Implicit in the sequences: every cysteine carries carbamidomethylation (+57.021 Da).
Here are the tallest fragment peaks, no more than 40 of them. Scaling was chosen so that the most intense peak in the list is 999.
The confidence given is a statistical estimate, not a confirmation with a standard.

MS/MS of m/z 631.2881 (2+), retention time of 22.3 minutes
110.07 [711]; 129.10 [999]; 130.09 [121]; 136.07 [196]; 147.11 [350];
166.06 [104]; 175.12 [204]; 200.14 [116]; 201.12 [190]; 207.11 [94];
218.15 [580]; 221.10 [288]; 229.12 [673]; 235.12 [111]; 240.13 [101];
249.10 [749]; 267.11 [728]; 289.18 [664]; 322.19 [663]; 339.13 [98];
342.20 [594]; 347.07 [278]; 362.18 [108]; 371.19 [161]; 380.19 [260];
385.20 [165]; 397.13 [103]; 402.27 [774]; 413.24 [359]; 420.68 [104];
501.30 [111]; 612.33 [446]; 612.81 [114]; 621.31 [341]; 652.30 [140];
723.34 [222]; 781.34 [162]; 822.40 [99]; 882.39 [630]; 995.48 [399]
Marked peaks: 110.07 -> H immonium, 175.12 -> y1, 249.10 -> b2-18, 267.11 -> b2, 322.19 -> y2, 362.18 -> b3-18, 380.19 -> b3, 781.34 -> y6, 882.39 -> y7, 995.48 -> y8
Best match: EHITTNEDFR
Estimated confidence: very high, 99%
Competing matches: none in contention
Mods: none
Explained intensity: 35%
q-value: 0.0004
Source protein: Protein phosphatase 1B (PPM1B, O75688)
Residues: 77-86
Precursor neutral mass: 1260.562 Da
Termini: one end was not made by the enzyme
Order taken from the database: E1-H2, T5-D8

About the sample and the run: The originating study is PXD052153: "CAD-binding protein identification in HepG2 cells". Sample from Homo sapiens. Proteolysis: trypsin. The spectra come from Q Exactive, and fragmentation was by HCD.